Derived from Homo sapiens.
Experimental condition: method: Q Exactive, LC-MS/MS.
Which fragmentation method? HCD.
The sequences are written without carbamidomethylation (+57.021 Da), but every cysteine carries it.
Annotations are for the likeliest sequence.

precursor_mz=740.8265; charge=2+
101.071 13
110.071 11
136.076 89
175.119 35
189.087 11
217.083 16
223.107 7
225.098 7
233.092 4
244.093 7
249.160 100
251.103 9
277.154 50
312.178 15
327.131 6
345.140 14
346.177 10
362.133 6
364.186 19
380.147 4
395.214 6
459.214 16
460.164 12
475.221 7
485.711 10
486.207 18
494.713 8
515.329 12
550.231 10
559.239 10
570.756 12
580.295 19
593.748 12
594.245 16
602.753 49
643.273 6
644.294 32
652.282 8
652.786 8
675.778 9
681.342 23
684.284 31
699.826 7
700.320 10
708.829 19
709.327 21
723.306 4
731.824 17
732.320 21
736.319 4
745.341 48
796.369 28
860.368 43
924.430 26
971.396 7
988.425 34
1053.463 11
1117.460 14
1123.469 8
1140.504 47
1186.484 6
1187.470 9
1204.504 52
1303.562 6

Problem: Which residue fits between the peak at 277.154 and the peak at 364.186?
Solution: The separation is 87.032, consistent with serine (S) at residue mass 87.032.

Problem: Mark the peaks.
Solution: 175.119 -> y1 +R, 312.178 -> y2 +H, 459.214 -> y3 +M(ox), 644.294 -> y5 +GQ, 745.341 -> y6 +T, 860.368 -> y7 +D, 988.425 -> y8 +Q, 494.713 -> y8++, 1117.460 -> y9 +E, 559.239 -> y9++, 1204.504 -> y10 +S, 602.753 -> y10++, 684.284 -> y11++ +Y, 277.154 -> b2 +IY, 364.186 -> b3 +S, 736.319 -> b6 +EQD, 395.214 -> y3-CH4SO, 580.295 -> y5-CH4SO, 681.342 -> y6-CH4SO, 796.369 -> y7-CH4SO, 924.430 -> y8-CH4SO, 971.396 -> y8-NH3, 485.711 -> y8-H2O++, 486.207 -> y8-NH3++, 550.231 -> y9-H2O++, 1140.504 -> y10-CH4SO, 1186.484 -> y10-H2O, 1187.470 -> y10-NH3, 570.756 -> y10-CH4SO++, 593.748 -> y10-H2O++, 594.245 -> y10-NH3++, 1303.562 -> y11-CH4SO, 652.282 -> y11-CH4SO++, 675.778 -> y11-NH3++, 346.177 -> b3-H2O, 475.221 -> b4-H2O, 249.160 -> a2, 708.829 -> precursor-CH4SO++, 731.824 -> precursor-H2O++, 732.320 -> precursor-NH3++, 189.087 -> internal SE-CO, 217.083 -> internal SE, 223.107 -> internal YS-CO, 233.092 -> internal YS-H2O, 244.093 -> internal QD, 251.103 -> internal YS, 327.131 -> internal SEQ-H2O, 345.140 -> internal SEQ, 362.133 -> internal YSE-H2O, 380.147 -> internal YSE, 460.164 -> internal SEQD, 101.071 -> immonium Q, 110.071 -> immonium H, 136.076 -> immonium Y, 652.786 -> y11-CH4SO++ isotope, 709.327 -> precursor-CH4SO++ isotope

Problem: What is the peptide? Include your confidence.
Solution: IYSEQDTGQM(ox)HR, probability 99%

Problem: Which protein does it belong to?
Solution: Pyruvate carboxylase, mitochondrial (PC, P11498), residues 66 to 77.

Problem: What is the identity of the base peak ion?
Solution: m/z: 249.160 | Ion: a2 | Description: the first 2 residues (IY), charge 1+, minus CO

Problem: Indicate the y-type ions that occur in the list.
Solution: y1, y2, y3, y5, y6, y7, y8, y9, y10 and y11.

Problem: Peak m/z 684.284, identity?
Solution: Peak at m/z 684.284, assigned y11++: the last 11 residues (YSEQDTGQMHR), charge 2+.